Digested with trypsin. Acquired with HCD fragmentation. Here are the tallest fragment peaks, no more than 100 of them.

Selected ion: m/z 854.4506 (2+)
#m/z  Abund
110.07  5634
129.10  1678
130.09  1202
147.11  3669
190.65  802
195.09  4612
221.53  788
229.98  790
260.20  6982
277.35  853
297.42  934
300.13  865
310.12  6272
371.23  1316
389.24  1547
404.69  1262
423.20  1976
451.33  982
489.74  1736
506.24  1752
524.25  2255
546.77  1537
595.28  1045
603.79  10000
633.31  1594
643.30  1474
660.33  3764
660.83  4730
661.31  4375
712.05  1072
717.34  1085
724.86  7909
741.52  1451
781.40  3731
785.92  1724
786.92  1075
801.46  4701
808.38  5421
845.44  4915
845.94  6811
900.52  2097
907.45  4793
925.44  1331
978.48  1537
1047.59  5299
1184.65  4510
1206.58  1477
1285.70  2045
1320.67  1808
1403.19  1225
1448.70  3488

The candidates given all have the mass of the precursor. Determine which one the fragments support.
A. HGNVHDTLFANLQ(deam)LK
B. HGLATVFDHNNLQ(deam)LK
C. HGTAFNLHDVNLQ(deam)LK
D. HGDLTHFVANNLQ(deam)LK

Candidate D, HGDLTHFVANNLQ(deam)LK. Matched b and y ion counts: 12 for A, 14 for B, 12 for C and 26 for D.

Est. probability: 99%
Fragment ions: 603.79 -> b11^2+ | 724.86 -> b13^2+ | 260.20 -> y2 | 845.94 -> precursor-NH3^2+ | 310.12 -> b3 | 110.07 -> imm. H | 808.38 -> b7 | 1047.59 -> y9 | 845.44 -> precursor-H2O^2+ | 907.45 -> b8 | 660.83 -> b12^2+ isotope | 801.46 -> y7 | 195.09 -> b2 | 1184.65 -> y10 | 661.31 -> b6 | 660.33 -> b12^2+ | 781.40 -> b14^2+ | 147.11 -> y1 | 1448.70 -> b13 | 524.25 -> b5 | 900.52 -> y8 | 1285.70 -> y11 | 423.20 -> b4 | 506.24 -> b5-H2O | 489.74 -> b9^2+ | 785.92 -> y14^2+ | 129.10 -> y1-H2O | 389.24 -> y3 | 546.77 -> b10^2+ | 978.48 -> b9 | 1206.58 -> b11 | 643.30 -> b6-H2O | 371.23 -> y3-H2O | 404.69 -> b7^2+ | 130.09 -> y1-NH3 | 595.28 -> b11-NH3^2+